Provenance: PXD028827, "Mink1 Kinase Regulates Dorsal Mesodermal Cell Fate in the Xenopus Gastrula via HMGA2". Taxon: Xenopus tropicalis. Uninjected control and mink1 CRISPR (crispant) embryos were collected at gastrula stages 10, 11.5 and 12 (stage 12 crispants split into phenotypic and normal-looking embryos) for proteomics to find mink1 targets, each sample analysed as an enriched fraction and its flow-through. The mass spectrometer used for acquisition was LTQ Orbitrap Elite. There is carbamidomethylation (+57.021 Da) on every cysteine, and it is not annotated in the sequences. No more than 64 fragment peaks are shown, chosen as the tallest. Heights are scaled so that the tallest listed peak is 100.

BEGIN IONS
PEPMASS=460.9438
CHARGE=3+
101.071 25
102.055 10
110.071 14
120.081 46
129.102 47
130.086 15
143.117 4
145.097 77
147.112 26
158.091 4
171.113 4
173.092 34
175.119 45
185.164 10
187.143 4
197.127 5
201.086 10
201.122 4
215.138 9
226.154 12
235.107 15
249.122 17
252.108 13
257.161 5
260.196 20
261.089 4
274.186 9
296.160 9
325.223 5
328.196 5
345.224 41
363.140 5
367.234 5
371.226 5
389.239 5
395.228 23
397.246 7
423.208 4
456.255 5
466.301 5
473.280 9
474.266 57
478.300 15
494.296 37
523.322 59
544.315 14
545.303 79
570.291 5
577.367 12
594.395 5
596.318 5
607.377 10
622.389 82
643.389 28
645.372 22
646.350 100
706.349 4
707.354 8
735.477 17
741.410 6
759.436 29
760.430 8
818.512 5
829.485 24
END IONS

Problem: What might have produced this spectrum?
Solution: KPPTVVITAQ(+0.98)AVR
Estimated probability: 99%

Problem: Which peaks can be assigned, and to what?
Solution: 143.117 = int AV-CO, 145.097 = int TA-CO, 158.091 = y1-NH3, 171.113 = int AV, 173.092 = int TA, 175.119 = y1, 187.143 = int IT-CO, 197.127 = int IT-H2O, 201.086 = int AQ(+0.98), 201.122 = int TV, 215.138 = int IT, 226.154 = b2, 257.161 = y2-NH3, 274.186 = y2, 296.160 = int PPT, 328.196 = y3-NH3, 345.224 = y3, 395.228 = int PPTV, 397.246 = int PTVV, 456.255 = y4-H2O, 474.266 = y4, 494.296 = int PPTVV, 523.322 = b5, 545.303 = y5, 594.395 = a6, 607.377 = int PPTVVI, 622.389 = b6, 646.350 = y6, 735.477 = b7, 759.436 = y7, 760.430 = y7 13C, 818.512 = b8-H2O

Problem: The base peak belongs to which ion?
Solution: The identity of the m/z 646.350 peak is y6: the last 6 residues (TAQAVR), charge 1+.